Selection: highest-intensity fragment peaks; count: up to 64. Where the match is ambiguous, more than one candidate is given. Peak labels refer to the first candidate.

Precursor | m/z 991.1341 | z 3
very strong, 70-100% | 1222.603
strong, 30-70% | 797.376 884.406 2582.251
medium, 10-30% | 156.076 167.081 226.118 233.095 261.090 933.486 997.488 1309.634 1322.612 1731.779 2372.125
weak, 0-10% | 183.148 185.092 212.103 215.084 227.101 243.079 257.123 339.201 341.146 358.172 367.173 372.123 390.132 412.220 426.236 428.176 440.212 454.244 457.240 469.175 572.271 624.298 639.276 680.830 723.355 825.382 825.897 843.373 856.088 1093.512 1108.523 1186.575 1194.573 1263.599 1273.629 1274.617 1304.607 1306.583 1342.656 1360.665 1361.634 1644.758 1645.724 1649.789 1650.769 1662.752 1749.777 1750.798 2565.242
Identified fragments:
int GPG	212.103
b4	339.201
int PSALG	426.236
y9^2+	440.212
y6-H2O	572.271
b14	1222.603
b15	1309.634
y17-H2O	1644.758
y17-NH3	1645.724
y17	1662.752
y18-H2O	1731.779
y18	1749.777
Peptide: AVPAAAMGPSALGQSGPGSMAPWCSVSSGPSR (confidence 0.60)
Measured neutral mass: 2970.380 Da

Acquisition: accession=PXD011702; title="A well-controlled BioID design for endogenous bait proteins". Sample: Homo sapiens. Recorded for this sample: strain: HCT116; material: cells; treatment: doxorubicin and biotin; dose: doxorubicin 1 µM; biotin 50 µM; time: 24 h; medium: McCoy's 5A with dialyzed FBS; extract: streptavidin enrichment of biotinylated proteins. The digestion used trypsin. Run on Q Exactive. Charge deconvolution was applied to those fragments whose charge was readable.